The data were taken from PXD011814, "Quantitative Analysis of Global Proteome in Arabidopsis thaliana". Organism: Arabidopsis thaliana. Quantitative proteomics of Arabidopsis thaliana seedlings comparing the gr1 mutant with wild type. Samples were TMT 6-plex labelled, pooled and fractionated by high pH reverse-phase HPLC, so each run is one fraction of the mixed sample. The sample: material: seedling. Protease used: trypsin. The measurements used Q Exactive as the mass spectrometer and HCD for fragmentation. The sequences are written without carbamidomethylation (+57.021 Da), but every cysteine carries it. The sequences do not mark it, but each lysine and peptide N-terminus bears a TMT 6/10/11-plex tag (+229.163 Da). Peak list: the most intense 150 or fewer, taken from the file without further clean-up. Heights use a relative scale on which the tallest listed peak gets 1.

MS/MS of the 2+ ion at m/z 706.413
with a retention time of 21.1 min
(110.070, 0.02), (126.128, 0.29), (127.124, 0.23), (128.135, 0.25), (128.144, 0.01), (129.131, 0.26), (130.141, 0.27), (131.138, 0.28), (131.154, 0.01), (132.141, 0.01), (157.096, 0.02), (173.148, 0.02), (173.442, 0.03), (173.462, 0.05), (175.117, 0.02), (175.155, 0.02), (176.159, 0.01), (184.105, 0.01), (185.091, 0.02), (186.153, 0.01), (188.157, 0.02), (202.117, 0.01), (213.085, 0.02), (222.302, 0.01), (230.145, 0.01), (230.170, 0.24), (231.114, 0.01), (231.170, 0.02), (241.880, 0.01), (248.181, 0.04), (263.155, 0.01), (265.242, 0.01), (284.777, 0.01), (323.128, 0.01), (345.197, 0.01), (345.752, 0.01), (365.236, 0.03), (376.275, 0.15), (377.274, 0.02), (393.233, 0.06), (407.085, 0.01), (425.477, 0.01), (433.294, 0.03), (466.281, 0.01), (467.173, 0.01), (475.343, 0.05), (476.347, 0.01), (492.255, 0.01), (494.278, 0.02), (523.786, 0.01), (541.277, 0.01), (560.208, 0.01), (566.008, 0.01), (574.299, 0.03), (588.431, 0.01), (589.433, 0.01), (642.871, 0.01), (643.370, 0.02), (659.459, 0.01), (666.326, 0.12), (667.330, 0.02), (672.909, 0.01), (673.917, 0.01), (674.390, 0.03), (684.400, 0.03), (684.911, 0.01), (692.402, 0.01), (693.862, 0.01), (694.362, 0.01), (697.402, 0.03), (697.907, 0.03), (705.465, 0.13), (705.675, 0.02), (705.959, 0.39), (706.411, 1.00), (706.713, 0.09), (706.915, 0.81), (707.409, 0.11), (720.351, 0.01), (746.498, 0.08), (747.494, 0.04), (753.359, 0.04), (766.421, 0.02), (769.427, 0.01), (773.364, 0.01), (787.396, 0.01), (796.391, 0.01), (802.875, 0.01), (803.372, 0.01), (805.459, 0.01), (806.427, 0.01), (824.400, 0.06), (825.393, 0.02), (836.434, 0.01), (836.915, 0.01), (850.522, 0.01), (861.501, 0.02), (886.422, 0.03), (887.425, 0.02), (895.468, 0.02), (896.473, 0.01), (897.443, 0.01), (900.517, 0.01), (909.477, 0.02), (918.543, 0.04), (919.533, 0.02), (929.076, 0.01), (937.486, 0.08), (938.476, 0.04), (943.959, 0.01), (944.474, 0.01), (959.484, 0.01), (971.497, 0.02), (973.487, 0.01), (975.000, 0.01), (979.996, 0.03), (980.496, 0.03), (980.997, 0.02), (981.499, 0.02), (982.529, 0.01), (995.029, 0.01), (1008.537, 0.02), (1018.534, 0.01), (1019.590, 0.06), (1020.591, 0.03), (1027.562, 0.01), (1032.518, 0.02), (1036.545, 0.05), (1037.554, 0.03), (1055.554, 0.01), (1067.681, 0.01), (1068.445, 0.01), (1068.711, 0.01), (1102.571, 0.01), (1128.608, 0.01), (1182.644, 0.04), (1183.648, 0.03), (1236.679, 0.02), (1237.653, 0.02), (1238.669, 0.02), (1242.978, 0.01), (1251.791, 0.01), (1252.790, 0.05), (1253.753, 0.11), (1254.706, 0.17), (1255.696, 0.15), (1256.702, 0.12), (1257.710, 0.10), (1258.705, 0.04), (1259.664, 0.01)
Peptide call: YTGDSALVK [0.99]
Mods: only the fixed ones; Bonds covered: 7 of 8; Stretches of unproven order: G3-D4
What each peak is: p++ (706.411); p++ 13C (706.915); reporter (126.128); reporter (131.138); reporter (130.141); reporter (129.131); reporter (128.135); cleaved tag (230.170); reporter (127.124); y1 (376.275); b4 (666.326); b7 (937.486); y5 (746.498); y8 (1019.590); b6 (824.400); b1 (393.233); b8 (1036.545); y2 (475.343); b5 (753.359); y5 13C (747.494); y7 (918.543); a1 (365.236); y8 13C (1020.591); p-NH3++ (697.907); b8 13C (1037.554); p-H2O++ (697.402); b2 (494.278); cleaved tag 13C (231.170); b4 13C (667.330); y7-H2O (900.517); y2 13C (476.347); b8-H2O (1018.534); y4 (659.459); y3 (588.431); reporter 13C (132.141); a2 (466.281)